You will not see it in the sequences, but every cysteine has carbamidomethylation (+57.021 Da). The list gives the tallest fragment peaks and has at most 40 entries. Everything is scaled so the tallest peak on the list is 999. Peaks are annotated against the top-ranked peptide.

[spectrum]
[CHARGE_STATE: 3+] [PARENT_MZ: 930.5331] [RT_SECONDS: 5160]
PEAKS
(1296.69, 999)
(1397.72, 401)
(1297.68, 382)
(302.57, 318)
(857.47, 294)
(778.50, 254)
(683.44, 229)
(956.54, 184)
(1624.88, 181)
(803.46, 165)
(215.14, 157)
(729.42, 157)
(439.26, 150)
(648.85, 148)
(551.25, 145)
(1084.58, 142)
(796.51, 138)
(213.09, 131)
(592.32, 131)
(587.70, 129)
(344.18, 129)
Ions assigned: 729.42 y6; 857.47 y7; 956.54 y8; 1296.69 y11; 648.85 y11++; 1397.72 y12; 1624.88 y15; 683.44 b6; 796.51 b7; 439.26 b4-H2O; 778.50 b7-H2O; 213.09 PD internal; 215.14 TL internal; 344.18 LET internal
Candidates, best first:
1) ILETLLLLQQGGITPDQVQLAQELR (probable, 90%)
PTMs: none | Chemical formula: C124H213N33O39 | Theoretical neutral mass: 2788.5698 Da | Explained intensity: 72% | Cleavages seen: 8 of 24 | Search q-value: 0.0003 | Protein match: Non-repetitive nucleoporin (ASPBRDRAFT_29283, A0A1L9UL06) | Protein positions: 1330-1354 | Protein's organism: Aspergillus brasiliensis | Measured neutral mass: 2788.577 Da

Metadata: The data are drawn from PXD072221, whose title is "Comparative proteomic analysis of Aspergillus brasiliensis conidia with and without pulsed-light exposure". The sample is from Aspergillus brasiliensis CBS 101740. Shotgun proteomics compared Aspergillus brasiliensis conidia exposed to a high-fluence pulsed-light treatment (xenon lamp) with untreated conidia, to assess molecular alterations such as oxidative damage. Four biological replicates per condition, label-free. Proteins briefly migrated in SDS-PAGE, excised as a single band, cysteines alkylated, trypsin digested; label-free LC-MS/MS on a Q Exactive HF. Recorded for this sample: strain: CBS 101740; material: conidia; treatment: pulsed light; dose: 1.24 J/cm2. Proteins were digested with trypsin. Acquired on Q Exactive HF.